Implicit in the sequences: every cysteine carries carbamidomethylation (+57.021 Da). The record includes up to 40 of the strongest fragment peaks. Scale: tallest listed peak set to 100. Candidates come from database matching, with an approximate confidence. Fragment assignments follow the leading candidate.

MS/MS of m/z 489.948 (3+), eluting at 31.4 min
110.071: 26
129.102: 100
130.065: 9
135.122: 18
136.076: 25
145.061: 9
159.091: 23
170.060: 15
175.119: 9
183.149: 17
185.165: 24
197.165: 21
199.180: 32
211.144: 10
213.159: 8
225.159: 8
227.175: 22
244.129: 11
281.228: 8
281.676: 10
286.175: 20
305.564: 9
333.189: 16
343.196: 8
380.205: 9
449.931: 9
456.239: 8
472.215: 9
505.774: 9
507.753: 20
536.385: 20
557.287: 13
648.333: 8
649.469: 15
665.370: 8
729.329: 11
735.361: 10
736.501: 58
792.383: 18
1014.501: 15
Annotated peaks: 110.071 -> immonium H, 136.076 -> immonium Y, 286.175 -> y(3), 507.753 -> y(9)^2, 333.189 -> y(6)^2, 1014.501 -> y(9), 557.287 -> y(10)^2, 380.205 -> HNK internal, 665.370 -> y(6), 225.159 -> b(2)-17
Shortlist:
  KLIVDAYHNKPIG, 0.85
  another sequence or form, 0.15
Modifications: none | Backbone bonds with an ion: 4 of 12 | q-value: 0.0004 | Species: Mus musculus | Neutral mass: 1466.822 Da | Order not shown by the fragments: K1-I3, D5-Y7, H8-K10, P11-G13

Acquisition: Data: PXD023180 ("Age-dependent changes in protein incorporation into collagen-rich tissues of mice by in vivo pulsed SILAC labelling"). Sampled organism(s): Mus musculus. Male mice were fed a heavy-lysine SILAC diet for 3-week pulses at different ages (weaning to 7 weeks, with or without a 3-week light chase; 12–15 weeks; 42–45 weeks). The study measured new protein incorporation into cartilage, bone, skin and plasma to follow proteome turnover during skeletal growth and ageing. Cleavage enzyme: trypsin. Fragment ions were generated by HCD.